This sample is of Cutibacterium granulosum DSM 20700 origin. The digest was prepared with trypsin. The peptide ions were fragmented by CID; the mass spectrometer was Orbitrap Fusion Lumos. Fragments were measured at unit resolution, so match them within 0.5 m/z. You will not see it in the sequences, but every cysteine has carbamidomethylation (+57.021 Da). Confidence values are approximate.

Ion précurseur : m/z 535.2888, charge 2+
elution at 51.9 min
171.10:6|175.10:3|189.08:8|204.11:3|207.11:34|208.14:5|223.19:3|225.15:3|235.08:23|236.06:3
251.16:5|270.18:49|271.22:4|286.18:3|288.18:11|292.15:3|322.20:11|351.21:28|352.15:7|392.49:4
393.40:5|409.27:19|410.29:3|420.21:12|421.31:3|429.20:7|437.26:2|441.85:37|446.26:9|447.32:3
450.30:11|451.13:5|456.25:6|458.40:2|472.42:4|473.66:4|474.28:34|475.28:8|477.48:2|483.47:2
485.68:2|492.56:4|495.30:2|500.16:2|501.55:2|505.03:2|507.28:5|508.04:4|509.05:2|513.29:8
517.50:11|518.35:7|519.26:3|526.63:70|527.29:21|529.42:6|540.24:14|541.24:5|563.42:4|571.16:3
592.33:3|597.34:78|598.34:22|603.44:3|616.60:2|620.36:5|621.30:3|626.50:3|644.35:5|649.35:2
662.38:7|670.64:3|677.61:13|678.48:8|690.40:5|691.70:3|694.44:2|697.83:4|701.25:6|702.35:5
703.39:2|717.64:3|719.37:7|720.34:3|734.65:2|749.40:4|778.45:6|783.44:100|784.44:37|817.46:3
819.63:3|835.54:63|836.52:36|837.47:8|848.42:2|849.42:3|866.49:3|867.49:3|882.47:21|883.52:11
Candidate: SFGTNLVFGK (prob. 99%)
Calculated mass: 1068.5604 Da | Precursor error: +2.5 ppm | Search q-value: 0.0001 | Protein match: Uncharacterized protein (L860_00850, A0A9X5LUT5) | Protein positions: 498-507 | Species: Cutibacterium granulosum
Fragment assignments: 204.11 (y2); 207.11 (a2); 235.08 (b2); 292.15 (b3); 351.21 (y3); 352.15 (y3 iso1); 409.27 (y8-H2O++); 450.30 (y4); 451.13 (y4 iso1); 507.28 (b5); 526.63 (prec-H2O++); 563.42 (y5); 620.36 (b6); 677.61 (y6); 719.37 (b7); 720.34 (b7 iso1); 778.45 (y7); 817.46 (y8-H2O); 835.54 (y8); 836.52 (y8 iso1); 848.42 (b8-H2O); 849.42 (b8-NH3); 866.49 (b8)